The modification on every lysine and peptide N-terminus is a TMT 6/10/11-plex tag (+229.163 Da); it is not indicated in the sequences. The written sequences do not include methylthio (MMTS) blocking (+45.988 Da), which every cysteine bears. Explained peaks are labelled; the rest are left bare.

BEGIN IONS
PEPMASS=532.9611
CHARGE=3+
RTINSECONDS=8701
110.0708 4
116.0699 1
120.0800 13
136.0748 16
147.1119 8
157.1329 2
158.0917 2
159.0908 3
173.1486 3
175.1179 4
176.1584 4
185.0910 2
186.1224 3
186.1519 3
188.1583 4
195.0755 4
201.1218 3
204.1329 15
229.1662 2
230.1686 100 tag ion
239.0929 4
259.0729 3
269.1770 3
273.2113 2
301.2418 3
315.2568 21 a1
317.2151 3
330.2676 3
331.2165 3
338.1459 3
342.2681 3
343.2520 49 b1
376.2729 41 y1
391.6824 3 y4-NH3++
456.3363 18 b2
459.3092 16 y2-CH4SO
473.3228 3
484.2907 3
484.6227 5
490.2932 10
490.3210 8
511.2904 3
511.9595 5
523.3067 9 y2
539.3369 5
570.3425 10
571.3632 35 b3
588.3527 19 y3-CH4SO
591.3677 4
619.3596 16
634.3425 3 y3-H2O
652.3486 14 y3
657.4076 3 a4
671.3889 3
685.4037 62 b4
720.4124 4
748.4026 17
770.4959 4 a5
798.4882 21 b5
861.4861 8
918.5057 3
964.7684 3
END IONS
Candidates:
1. ILDNLM(ox)EM(ox)K (confidence 99%)
Molecular formula: C63[13C]8H123N13[15N]2O21S2
Backbone bonds with an ion: 8 of 8
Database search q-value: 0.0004
Stretches of unproven order: none

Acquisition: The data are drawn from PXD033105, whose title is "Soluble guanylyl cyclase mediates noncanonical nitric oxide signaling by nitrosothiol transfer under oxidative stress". Organisms in this study: Mus musculus and Rattus norvegicus. For digestion, trypsin was used. The spectra were recorded on Q Exactive HF.